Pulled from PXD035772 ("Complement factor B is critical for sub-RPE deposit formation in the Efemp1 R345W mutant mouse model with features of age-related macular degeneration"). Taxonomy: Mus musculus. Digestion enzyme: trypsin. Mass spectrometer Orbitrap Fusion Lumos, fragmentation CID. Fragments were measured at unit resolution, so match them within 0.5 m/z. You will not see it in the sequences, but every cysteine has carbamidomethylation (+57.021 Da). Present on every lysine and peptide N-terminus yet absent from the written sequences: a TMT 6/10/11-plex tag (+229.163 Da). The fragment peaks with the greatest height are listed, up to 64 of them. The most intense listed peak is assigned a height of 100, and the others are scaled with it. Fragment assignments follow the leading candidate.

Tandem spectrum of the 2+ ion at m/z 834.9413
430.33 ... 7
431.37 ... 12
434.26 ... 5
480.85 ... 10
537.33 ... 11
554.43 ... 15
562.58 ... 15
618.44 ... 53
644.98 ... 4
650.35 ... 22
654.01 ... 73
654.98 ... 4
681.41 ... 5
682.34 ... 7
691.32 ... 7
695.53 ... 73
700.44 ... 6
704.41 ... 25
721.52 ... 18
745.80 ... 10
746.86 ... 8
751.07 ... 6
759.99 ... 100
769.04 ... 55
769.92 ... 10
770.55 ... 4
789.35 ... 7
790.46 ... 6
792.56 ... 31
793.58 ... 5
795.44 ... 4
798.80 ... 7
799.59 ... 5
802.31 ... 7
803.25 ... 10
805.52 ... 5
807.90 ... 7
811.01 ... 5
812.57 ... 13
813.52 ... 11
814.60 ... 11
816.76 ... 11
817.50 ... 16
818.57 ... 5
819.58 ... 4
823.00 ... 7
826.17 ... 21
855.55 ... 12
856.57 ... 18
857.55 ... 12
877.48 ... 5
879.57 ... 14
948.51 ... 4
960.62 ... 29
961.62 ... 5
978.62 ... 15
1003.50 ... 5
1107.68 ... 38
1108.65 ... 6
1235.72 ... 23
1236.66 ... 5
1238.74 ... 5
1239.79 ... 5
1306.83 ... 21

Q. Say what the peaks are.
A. y4 434.26, y6 +EQ 691.32, y8 +SV 877.48, y9 +A 948.51, b3 +AHV 537.33, b4 +L 650.35, b5 +A 721.52, b6 +A 792.56, b7 +S 879.57, b8 +V 978.62, b9 +E 1107.68, b9^2+ 554.43, b10 +Q 1235.72, b10^2+ 618.44, b11 +A 1306.83, b11^2+ 654.01, b13^2+ +TE 769.04, b8-18 960.62, b12^2+ or b5-17 704.41, precursor-18^2+ 826.17, b6 M+1 793.58, b9 M+1 1108.65, b10 M+1 1236.66

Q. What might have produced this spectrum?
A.
1. AHVLAASVEQATEN (0.99)

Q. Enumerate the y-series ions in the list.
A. y4, y6, y8 and y9.

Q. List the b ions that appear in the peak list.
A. b3, b4, b5, b6, b7, b8, b9, b10, b11 and b13.

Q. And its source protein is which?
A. Catenin alpha-1 (Ctnna1, P26231), residues 58 to 71.